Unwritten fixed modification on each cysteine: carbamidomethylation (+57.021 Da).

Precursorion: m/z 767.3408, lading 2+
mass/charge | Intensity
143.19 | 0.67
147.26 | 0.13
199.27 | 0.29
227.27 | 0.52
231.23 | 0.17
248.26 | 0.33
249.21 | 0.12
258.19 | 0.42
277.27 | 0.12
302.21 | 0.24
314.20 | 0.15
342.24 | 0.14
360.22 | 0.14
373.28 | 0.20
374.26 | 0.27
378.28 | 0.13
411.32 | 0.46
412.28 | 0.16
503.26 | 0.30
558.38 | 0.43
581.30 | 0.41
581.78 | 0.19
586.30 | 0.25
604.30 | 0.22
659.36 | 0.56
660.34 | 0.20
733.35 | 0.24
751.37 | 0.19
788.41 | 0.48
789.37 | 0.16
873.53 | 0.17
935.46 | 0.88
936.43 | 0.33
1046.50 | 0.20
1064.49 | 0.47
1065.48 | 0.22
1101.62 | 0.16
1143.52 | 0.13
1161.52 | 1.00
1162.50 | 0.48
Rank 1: AADDPEFETFYTK
Reliability: 0.99
Modifications: none | Chemical formula: C70H96N14O25 | Precursor error: -0.0 ppm | Bond coverage: 11 of 12 | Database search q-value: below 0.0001 | Residues the ladder does not order: none
Identified fragments: {"b2": 143.19, "y1": 147.26, "y2-17": 231.23, "y2": 248.26, "b3": 258.19, "b4": 373.28, "y3": 411.32, "y3 13C": 412.28, "y4": 558.38, "b6-18 or y9(2+)": 581.30, "y5": 659.36, "y5 13C": 660.34, "y6": 788.41, "y6 13C": 789.37, "y7": 935.46, "y7 13C": 936.43, "y8-18": 1046.50, "y8": 1064.49, "y8 13C": 1065.48, "y9-18": 1143.52, "y9": 1161.52, "y9 13C": 1162.50}

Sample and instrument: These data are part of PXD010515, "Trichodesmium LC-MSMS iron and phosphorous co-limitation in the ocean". organism=Trichodesmium erythraeum IMS101. Conditions of this sample: strain: IMS101. Proteins were subjected to digestion with trypsin. Measurements were performed with Orbitrap Fusion as the instrument. Fragments were measured at unit resolution, so match them within 0.5 m/z.